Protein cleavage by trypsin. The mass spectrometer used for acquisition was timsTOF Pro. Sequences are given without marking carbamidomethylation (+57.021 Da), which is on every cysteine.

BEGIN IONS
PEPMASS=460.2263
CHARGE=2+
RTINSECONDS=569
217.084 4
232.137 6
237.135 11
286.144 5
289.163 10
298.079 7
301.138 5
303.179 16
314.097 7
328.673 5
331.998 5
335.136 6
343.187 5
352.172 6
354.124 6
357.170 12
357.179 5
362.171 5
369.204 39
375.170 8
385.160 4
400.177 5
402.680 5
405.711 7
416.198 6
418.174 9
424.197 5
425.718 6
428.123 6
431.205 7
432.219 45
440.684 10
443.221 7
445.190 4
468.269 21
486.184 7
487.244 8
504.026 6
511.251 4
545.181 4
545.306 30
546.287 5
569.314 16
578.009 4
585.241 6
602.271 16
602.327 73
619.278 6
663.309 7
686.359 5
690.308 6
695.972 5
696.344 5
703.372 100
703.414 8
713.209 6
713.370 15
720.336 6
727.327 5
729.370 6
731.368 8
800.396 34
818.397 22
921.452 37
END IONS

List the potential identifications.
1) TDTGIEQR | confident

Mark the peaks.
217.084  b2
303.179  y2
343.187  y6-H2O^2
432.219  y3
545.306  y4
602.327  y5
686.359  y6-NH3
703.372  y6
727.327  b7-H2O
800.396  y7-H2O
818.397  y7